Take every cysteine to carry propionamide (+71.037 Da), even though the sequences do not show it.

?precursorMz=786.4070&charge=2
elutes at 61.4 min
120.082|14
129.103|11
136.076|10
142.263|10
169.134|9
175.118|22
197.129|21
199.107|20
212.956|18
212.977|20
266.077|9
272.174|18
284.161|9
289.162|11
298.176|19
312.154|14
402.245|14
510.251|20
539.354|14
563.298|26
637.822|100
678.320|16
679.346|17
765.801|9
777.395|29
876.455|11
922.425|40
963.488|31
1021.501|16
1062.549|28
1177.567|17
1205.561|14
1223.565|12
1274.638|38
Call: VPTPDVSVVDLTCR
Confidence in the match: 0.99
Other possibilities: -
Elemental formula: C67H114N18O23S
Theoretical neutral mass: 1570.8025 Da
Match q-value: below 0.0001
From protein: Glyceraldehyde-3-phosphate dehydrogenase, testis-specific (GAPDHS, Q2KJE5)
Organism: Bos taurus
Measured neutral mass: 1570.799 Da
Stretches of unproven order: V1-P2, L11-C13
Annotation: 169.134 [a_2], 175.118 [y_1], 197.129 [b_2], 199.107 [internal PT], 298.176 [b_3], 312.154 [internal PDV], 510.251 [b_5], 563.298 [y_4], 637.822 [y_11(2+)], 678.320 [y_5], 679.346 [y_12-H2O(2+)], 777.395 [y_6], 876.455 [y_7], 963.488 [y_8], 1062.549 [y_9], 1177.567 [y_10], 1274.638 [y_11]

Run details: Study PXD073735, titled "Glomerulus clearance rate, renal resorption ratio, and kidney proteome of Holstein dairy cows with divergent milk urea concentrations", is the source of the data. The material is from Bos taurus. Enzyme used for proteolysis: trypsin. Instrument: Q Exactive HF.